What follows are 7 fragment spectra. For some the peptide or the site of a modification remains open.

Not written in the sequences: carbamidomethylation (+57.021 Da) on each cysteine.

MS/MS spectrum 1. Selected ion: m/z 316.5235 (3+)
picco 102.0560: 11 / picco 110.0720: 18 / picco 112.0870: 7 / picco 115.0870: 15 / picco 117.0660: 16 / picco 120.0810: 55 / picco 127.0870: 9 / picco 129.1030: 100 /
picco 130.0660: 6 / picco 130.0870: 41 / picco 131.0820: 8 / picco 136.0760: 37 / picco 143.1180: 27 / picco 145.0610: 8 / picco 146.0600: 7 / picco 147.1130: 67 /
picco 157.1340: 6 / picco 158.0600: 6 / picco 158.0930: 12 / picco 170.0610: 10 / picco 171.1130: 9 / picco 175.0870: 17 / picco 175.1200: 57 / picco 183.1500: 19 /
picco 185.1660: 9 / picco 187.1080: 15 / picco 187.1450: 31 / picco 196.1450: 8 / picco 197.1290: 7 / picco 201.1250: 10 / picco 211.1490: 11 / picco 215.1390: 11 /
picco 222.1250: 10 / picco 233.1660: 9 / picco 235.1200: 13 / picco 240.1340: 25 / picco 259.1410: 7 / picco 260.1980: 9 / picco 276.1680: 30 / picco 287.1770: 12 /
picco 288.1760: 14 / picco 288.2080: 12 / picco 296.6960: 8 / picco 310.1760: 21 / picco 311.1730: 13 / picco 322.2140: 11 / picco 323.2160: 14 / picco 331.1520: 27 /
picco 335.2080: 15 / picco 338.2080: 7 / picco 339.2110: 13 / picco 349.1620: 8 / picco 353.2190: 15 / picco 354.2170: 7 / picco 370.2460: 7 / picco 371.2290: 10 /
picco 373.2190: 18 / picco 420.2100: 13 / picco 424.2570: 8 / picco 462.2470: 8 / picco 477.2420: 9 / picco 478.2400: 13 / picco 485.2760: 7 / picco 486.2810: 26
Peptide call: unidentified

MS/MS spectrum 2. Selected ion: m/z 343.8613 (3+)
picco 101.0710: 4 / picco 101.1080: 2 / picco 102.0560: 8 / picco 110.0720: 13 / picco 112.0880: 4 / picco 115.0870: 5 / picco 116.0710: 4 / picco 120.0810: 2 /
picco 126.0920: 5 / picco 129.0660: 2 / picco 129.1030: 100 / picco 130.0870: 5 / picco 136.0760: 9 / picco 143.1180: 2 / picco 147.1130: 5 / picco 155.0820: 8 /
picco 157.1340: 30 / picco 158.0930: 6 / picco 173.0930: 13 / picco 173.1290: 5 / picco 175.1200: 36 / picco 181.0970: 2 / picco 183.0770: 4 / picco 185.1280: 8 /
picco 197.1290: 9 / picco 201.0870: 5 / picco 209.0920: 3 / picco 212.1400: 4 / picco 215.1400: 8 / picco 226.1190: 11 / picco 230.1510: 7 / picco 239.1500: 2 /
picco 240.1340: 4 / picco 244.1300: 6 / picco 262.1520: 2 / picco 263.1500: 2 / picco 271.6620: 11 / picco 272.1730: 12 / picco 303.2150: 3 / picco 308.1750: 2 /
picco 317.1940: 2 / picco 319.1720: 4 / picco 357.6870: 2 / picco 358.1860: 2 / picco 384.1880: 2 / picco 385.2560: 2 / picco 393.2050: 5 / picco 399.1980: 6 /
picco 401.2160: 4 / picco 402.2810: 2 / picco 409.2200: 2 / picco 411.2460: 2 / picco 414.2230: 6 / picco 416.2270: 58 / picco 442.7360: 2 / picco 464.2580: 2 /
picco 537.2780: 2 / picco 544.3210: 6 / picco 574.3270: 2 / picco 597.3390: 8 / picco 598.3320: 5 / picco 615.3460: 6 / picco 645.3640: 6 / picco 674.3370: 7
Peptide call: no reliable match

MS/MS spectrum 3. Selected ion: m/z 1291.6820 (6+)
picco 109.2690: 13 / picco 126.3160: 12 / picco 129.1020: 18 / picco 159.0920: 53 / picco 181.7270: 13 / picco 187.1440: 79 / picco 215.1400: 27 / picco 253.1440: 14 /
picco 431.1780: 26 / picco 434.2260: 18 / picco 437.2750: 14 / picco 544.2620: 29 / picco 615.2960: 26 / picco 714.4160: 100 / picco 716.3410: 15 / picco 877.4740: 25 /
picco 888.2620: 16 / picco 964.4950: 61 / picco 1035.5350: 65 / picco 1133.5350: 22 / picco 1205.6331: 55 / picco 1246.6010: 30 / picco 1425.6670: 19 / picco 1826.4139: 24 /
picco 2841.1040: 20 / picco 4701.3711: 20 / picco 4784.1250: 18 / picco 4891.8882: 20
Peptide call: no confident match

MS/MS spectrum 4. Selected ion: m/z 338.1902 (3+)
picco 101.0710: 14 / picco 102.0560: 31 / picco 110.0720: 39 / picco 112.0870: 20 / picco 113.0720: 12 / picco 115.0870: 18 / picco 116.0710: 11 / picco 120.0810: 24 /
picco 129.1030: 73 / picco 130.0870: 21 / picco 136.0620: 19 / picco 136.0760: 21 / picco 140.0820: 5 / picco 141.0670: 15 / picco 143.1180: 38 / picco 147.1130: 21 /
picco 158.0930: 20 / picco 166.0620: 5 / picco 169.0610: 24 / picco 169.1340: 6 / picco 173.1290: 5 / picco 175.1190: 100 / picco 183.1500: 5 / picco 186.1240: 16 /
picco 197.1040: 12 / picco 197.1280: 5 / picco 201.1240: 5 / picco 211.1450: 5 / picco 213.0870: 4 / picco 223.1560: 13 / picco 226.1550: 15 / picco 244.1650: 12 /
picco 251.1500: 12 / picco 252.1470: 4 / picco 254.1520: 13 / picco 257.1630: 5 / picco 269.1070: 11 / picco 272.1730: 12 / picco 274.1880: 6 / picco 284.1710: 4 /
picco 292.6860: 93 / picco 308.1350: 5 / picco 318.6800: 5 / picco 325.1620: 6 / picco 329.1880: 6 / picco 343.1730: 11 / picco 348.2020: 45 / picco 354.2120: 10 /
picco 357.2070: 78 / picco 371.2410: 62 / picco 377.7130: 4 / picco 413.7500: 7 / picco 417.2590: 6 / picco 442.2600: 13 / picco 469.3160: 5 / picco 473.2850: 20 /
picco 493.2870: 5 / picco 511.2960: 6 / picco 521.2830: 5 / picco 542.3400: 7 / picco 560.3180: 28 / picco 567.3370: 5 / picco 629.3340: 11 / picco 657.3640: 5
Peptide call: EGIEGRPVR - 98%
Matched intensity: 49%; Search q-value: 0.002; Species: Neurospora crassa
Marked peaks:
| m/z | ion |
|---|---|
| 102.0560 | a1 |
| 112.0870 | R-NH3 immonium |
| 158.0930 | y1-NH3 |
| 169.0610 | b2-H2O |
| 169.1340 | internal PV-CO |
| 175.1190 | y1 |
| 186.1240 | y3 2+ |
| 197.1280 | internal PV |
| 257.1630 | y2-NH3 |
| 274.1880 | y2 |
| 284.1710 | y5-NH3 2+ |
| 292.6860 | y5 2+ |
| 325.1620 | internal EGR-H2O |
| 343.1730 | internal EGR |
| 348.2020 | y6-H2O 2+ |
| 354.2120 | y3-NH3 |
| 357.2070 | y6 2+ |
| 371.2410 | y3 |
| 413.7500 | y7 2+ |
| 442.2600 | y8 2+ |
| 567.3370 | y5-NH3 |

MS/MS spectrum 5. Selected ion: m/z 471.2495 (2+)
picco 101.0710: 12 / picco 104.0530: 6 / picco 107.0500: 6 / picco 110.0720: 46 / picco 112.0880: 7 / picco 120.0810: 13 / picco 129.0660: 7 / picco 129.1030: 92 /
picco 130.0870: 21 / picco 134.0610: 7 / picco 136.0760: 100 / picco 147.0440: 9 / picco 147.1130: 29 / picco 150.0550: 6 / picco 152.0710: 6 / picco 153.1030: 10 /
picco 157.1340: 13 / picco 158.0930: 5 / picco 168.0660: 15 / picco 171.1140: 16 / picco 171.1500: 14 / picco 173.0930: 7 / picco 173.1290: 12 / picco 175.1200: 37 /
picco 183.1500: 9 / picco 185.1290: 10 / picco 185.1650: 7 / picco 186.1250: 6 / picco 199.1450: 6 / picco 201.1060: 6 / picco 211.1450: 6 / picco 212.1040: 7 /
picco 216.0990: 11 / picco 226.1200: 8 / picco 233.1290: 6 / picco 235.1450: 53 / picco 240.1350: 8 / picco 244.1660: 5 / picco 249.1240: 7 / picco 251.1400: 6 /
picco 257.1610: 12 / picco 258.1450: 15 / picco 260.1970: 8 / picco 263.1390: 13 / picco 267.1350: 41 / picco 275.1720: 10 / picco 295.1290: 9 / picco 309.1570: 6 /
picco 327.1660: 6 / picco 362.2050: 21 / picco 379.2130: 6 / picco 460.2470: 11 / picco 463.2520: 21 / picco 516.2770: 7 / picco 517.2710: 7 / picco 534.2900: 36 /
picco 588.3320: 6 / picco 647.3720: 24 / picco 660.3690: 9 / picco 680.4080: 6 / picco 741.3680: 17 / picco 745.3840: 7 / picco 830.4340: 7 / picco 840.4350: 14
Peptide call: not identified

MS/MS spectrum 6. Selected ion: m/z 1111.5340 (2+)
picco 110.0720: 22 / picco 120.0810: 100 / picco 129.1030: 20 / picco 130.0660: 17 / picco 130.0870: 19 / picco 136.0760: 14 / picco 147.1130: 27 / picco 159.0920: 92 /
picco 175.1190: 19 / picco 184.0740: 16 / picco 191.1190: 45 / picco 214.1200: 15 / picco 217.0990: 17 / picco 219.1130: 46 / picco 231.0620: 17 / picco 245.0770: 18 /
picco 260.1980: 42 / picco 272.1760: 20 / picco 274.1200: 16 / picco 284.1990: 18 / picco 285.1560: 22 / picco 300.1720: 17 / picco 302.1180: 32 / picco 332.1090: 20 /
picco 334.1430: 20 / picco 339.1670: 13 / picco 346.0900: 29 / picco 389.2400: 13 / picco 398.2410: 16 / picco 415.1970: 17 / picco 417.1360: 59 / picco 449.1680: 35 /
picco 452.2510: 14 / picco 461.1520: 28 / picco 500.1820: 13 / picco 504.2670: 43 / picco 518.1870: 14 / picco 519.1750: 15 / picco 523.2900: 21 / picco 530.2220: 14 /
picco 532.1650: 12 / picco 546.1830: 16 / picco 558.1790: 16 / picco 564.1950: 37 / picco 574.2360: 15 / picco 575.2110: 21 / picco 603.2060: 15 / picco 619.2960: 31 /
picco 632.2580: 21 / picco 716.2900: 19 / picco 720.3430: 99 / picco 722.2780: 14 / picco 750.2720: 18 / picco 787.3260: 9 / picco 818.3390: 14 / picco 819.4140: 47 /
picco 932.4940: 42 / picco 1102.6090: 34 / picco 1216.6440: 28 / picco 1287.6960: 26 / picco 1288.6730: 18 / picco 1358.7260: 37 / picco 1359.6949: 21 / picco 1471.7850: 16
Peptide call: unassigned

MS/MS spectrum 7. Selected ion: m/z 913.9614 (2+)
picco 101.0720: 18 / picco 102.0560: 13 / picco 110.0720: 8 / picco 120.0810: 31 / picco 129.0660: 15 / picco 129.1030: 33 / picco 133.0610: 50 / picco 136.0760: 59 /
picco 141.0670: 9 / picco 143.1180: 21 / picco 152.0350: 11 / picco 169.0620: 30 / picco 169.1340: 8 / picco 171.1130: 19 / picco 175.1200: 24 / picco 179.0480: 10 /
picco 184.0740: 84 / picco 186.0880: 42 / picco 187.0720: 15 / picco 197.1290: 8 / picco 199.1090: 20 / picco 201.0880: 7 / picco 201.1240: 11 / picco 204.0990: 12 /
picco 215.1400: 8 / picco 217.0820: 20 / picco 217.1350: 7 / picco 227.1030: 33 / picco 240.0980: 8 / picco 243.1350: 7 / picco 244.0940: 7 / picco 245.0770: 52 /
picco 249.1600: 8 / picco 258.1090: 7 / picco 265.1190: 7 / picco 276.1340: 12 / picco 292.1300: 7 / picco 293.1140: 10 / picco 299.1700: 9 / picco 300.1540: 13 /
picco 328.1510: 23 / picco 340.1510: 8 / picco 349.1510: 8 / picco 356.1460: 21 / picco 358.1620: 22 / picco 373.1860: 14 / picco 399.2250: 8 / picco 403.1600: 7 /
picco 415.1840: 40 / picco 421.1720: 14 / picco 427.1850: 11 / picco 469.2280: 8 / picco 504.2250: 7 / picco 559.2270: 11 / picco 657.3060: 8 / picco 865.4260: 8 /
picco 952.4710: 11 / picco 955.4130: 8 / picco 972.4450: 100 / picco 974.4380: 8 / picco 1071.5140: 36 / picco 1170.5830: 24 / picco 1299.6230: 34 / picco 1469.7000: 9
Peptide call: no peptide assigned

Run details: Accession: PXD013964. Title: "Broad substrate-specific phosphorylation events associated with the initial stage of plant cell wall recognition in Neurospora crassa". The sample originates from Neurospora crassa. The proteins had been digested by trypsin. Measurements were performed with Q Exactive as the instrument.